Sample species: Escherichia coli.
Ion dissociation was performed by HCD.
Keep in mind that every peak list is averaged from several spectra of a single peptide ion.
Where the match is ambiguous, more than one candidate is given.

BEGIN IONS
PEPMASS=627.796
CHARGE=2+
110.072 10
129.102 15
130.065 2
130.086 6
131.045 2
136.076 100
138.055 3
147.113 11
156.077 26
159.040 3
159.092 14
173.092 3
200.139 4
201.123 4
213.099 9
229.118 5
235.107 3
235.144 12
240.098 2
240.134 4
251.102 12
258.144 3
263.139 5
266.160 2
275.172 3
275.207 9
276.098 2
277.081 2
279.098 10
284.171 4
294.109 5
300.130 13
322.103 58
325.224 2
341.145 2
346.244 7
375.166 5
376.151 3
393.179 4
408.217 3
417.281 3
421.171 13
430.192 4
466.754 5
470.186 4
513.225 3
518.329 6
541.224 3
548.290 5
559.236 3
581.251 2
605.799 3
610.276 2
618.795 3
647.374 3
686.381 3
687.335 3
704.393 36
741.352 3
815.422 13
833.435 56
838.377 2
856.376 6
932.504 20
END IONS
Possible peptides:
1. D(co2)YVEGETAAKK | 0.99
Mods: carboxylation on D1 | Elemental formula: C53H83N13O22 | Theoretical neutral mass: 1253.5776 Da | Cleavages seen: 10 of 10 | Source protein: Bifunctional aldehyde-alcohol dehydrogenase AdhE (adhE, P0A9Q7) | Protein positions: 866-876 | Protein's organism: Escherichia coli
Fragment matches:
147.113  y1
275.207  y2
346.244  y3
417.281  y4
518.329  y5
647.374  y6
704.393  y7
833.435  y8
932.504  y9
466.754  y9++
548.290  y10++
129.102  y1-H2O
130.086  y1-NH3
686.381  y7-H2O
815.422  y8-H2O
408.217  y8-H2O++
618.795  precursor-H2O++
173.092  internal TA
200.139  internal AK
201.123  internal VE-CO
229.118  internal VE
235.144  internal YV-CO
263.139  internal YV
136.076  immonium Y